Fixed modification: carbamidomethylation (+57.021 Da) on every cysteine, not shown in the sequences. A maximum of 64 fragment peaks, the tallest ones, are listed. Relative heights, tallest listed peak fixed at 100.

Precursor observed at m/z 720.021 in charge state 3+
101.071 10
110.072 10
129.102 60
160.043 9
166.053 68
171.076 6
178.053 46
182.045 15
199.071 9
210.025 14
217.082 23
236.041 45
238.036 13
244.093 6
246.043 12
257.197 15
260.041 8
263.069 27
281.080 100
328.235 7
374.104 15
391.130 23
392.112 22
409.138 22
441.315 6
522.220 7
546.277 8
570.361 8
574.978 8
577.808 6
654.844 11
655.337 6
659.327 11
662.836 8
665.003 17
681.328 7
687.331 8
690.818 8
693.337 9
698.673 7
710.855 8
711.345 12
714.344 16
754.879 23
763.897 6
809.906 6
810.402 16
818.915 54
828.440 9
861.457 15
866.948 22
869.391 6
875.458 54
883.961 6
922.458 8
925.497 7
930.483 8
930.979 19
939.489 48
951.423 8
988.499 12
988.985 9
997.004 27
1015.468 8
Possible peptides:
  KKALEEETKNHEAQIQDM[Oxidation] - 99%
Mods: oxidation on M18
Calculated monoisotopic mass: 2157.0372 Da
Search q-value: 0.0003
Protein match: Myosin-10 (MYH10, P35580)
Residues: 1180-1197
Species: Homo sapiens
Measured neutral mass: 2157.041 Da
Residues the ladder does not order: T8-H11, E12-A13
Matched peaks: 101.07: imm(Q), 110.07: imm(H), 129.10: b2++, 166.05: y1, 217.08: y2-CH4SO, 244.09: internal QD, 257.20: b2, 263.07: y2-H2O, 281.08: y2, 328.24: b3, 391.13: y3-H2O, 392.11: y3-NH3, 409.14: y3, 441.32: b4, 522.22: y4, 570.36: b5, 577.81: b10-NH3++, 654.84: b11++, 710.86: b12-NH3++, 714.34: prec-NH3+++, 754.88: b13++, 809.91: b14-H2O++, 810.40: b14-NH3++, 818.92: b14++, 828.44: b7, 866.95: b15-NH3++, 875.46: b15++, 930.48: b16-H2O++, 930.98: b16-NH3++, 939.49: b16++, 951.42: y16++, 988.50: b17-NH3++, 997.00: b17++, 1015.47: y17++

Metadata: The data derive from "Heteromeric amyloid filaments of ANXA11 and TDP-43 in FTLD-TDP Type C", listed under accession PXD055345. Material from Homo sapiens was analysed. Conditions of this sample: material: prefrontal cortex, sarkosyl-insoluble filament extract; clinical group: FTLD-TDP type C; extract: sarkosyl-insoluble, chymotrypsin digest; fraction: 1. Digestion: chymotrypsin. Fragmentation: HCD; instrument: Q Exactive Plus.